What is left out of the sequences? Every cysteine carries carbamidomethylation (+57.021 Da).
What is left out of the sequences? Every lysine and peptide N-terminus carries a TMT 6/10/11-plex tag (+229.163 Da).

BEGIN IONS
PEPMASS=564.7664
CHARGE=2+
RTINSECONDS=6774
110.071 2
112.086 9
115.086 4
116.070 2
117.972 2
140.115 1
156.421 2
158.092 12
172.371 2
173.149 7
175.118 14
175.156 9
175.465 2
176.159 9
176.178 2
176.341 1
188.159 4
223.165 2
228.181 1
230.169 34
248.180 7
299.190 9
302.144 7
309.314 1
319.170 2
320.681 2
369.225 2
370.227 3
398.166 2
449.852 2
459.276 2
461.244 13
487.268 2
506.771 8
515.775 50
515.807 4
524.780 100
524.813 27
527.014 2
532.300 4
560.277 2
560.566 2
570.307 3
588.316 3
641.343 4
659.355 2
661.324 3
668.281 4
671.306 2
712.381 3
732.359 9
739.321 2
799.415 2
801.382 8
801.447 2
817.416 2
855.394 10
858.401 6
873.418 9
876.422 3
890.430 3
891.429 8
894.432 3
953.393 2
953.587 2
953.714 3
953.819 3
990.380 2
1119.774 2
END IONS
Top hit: S(ph)AAEAASGR (0.99)
Mods: phosphorylation on S1; Elemental formula: C39[13C]4H75N13[15N]O19P; Calculated mass: 1127.5175 Da; Precursor mass error: +0.7 ppm; Intensity explained: 36%; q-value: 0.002; Protein: EF-hand domain-containing protein (CHLRE_09g413950v5, A0A2K3DFU4); Position in protein: 122-130; Protein's organism: Chlamydomonas reinhardtii; Observed mass: 1127.518 Da
Identified fragments:
112.086 imm. R-NH3
158.092 y1-NH3
175.118 y1
230.169 tag ion
302.144 y3-NH3
319.170 y3
370.227 b2-H3PO4
461.244 y5
515.775 prec-H3PO4++
570.307 b4-H3PO4
641.343 b5-H3PO4
661.324 y7
668.281 b4
712.381 b6-H3PO4
732.359 y8
739.321 b5
799.415 b7-H3PO4

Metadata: The sample is from Chlamydomonas reinhardtii. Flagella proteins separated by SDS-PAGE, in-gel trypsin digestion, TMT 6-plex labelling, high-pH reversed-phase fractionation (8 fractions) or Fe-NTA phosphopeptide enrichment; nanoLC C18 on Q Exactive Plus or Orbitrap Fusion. Experimental condition: method: TMT 6-plex, Q Exactive Plus. The peptides come from proteins digested with trypsin. The peptide ions were fragmented by HCD.